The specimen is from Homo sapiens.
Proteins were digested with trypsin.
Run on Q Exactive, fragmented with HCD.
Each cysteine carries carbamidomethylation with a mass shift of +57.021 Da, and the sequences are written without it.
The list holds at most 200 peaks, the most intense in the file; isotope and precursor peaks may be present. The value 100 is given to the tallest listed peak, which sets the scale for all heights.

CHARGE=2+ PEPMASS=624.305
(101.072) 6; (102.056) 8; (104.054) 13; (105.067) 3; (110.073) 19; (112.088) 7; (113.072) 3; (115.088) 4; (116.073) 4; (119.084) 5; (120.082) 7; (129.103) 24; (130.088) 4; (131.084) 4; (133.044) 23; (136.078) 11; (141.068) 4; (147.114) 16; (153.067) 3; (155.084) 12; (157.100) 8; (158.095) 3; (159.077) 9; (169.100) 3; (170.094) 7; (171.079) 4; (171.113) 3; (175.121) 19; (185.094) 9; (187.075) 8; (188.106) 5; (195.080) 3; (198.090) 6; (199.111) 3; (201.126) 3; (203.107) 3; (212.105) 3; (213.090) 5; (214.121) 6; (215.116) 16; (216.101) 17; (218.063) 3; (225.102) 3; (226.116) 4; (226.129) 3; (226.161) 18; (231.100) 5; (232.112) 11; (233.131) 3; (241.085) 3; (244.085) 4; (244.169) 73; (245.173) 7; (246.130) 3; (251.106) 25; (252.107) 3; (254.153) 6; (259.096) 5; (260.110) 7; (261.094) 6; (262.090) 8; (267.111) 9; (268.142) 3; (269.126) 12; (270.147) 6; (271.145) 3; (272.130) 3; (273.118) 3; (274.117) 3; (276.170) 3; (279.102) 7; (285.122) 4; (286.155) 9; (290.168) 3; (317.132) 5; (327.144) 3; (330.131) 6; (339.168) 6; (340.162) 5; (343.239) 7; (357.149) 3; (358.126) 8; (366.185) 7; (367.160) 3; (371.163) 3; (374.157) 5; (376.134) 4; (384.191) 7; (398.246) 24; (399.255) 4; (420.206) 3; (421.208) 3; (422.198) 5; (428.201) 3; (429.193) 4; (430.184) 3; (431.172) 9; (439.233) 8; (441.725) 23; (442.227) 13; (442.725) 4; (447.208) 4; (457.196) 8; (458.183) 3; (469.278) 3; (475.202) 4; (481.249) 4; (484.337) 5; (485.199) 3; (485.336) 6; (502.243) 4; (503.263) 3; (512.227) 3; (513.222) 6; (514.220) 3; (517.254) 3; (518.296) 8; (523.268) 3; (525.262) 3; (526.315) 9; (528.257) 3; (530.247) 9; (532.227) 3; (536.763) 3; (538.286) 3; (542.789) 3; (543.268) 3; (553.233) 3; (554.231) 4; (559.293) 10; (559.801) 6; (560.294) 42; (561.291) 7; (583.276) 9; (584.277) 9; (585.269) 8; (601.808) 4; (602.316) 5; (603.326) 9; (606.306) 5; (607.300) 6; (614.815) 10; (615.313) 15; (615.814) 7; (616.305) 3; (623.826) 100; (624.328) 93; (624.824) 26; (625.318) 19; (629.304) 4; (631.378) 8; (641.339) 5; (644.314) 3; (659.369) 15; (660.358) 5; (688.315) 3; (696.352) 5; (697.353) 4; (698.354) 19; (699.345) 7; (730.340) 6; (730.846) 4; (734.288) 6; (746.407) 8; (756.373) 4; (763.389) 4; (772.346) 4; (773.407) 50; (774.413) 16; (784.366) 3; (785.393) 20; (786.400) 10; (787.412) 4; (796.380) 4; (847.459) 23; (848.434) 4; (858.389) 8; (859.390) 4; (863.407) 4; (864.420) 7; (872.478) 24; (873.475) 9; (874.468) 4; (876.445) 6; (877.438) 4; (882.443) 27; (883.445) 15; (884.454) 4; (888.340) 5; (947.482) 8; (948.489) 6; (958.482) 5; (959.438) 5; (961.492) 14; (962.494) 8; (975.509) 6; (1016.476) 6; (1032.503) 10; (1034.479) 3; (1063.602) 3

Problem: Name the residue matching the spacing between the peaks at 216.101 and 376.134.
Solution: The gap equals 160.033 and corresponds to cysteine (C) with carbamidomethylation, which has a residue mass of 160.031.

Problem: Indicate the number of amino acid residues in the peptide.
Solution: Its length is 12 residues.

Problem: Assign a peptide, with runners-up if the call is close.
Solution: GGTCVNVGCVPK
Conf.: 0.99

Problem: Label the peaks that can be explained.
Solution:
  129.103 y1-H2O
  130.088 y1-NH3
  133.044 immonium C(cam)
  147.114 y1
  188.106 a3
  198.090 b3-H2O
  216.101 b3
  244.169 y2
  245.173 y2 M+1
  271.145 int NVG
  317.132 int VGC
  343.239 y3
  358.126 b4-H2O
  374.157 int CVN
  376.134 b4
  447.208 a5
  457.196 b5-H2O
  475.202 b5
  543.268 y5-NH3
  560.294 y5
  659.369 y6
  688.315 b7
  773.407 y7
  774.413 y7 M+1
  872.478 y8
  873.475 y8 M+1
  888.340 b9-NH3
  1032.503 y9

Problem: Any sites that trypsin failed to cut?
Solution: None.

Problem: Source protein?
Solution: Glutathione reductase, mitochondrial (GSR, P00390), residues 99 to 110.

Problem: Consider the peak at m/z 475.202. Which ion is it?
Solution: mz=475.202; ion=b5; description=the first 5 residues (GGTCV), charge 1+